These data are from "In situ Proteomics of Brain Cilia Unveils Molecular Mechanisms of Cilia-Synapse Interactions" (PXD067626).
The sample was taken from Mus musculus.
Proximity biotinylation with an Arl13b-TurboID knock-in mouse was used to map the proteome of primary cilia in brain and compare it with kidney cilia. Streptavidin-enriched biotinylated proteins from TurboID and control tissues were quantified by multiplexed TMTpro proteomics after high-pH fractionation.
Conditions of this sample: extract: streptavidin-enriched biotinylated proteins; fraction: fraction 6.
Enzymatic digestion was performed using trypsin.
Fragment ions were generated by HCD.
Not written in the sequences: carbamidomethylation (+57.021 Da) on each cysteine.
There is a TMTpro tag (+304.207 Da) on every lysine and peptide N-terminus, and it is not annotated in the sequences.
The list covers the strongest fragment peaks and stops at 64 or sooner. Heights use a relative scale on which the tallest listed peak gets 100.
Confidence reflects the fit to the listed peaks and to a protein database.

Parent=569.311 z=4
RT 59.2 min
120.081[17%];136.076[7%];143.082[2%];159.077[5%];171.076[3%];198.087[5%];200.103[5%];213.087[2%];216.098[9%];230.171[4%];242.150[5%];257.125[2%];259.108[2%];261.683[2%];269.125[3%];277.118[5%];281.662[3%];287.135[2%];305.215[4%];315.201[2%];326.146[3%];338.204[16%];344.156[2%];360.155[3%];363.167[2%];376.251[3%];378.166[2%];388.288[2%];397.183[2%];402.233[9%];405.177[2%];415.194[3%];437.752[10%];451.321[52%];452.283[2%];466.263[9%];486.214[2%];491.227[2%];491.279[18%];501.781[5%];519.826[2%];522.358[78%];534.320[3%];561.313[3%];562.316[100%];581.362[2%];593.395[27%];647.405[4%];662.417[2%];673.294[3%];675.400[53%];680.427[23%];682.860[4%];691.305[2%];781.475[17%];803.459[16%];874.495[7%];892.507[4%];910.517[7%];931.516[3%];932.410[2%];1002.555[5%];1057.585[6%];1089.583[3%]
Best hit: ADALQAGASQFETSAAK
Match confidence: 99%
Modifications: only the fixed ones | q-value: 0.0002 | Precursor neutral mass: 2273.215 Da | Order taken from the database: none
Ion assignments: 120.081 F immonium; 143.082 AA internal; 159.077 AS internal; 198.087 SQ-H2O internal; 200.103 QA internal; 216.098 SQ internal; 242.150 LQ internal; 257.125 QAG internal; 259.108 FE-H2O internal; 261.683 y2^2+; 269.125 ASQ-H2O internal; 277.118 FE internal; 287.135 ASQ internal; 305.215 cleaved tag; 344.156 GASQ internal; 360.155 FET-H2O internal; 363.167 SQF internal; 376.251 b1; 378.166 FET internal; 405.177 QFE internal; 451.321 y1; 491.279 b2; 522.358 y2; 534.320 a3; 562.316 b3; 593.395 y3; 647.405 a4; 662.417 y4-H2O; 675.400 b4; 680.427 y4; 781.475 y5; 803.459 b5; 874.495 b6; 892.507 y6-H2O; 910.517 y6; 931.516 b7; 1002.555 b8; 1057.585 y7; 1089.583 b9